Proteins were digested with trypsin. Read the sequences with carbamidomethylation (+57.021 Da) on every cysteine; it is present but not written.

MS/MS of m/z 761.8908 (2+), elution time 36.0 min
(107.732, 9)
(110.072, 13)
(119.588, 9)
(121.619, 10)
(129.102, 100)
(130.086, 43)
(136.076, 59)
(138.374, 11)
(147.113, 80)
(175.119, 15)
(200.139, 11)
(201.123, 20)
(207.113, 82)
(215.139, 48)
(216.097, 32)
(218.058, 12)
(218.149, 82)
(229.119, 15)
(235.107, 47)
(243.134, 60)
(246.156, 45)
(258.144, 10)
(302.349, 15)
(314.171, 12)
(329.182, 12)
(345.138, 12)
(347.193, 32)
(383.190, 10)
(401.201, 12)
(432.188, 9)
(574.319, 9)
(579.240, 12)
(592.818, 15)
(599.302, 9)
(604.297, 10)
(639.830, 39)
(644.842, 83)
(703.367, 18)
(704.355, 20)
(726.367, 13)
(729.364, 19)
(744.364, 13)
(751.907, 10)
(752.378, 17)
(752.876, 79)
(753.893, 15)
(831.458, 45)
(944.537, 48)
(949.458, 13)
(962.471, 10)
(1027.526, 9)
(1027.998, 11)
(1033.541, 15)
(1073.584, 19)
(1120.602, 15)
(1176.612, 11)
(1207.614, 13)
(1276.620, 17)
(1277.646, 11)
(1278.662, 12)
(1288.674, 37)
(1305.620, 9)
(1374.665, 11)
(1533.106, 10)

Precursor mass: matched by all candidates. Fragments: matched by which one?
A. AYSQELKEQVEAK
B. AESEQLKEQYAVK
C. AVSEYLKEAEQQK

Answer: A

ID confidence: very strong, 99%
Ion assignments:
  129.102 y1-H2O
  130.086 y1-NH3
  136.076 imm Y
  147.113 y1
  200.139 y2-H2O
  201.123 y2-NH3
  207.113 a2
  215.139 internal-EL-CO
  216.097 internal-SQ
  218.149 y2
  229.119 internal-VE
  235.107 b2
  243.134 internal-EL
  258.144 internal-KE
  329.182 y3-H2O
  345.138 internal-SQE
  347.193 y3
  432.188 b4-H2O
  574.319 y5
  579.240 b5
  592.818 y10-NH3++
  644.842 y11++
  703.367 y6
  726.367 y12++
  752.876 precursor-H2O++
  831.458 y7
  944.537 y8
  949.458 b8
  1073.584 y9
  1288.674 y11
  1305.620 b11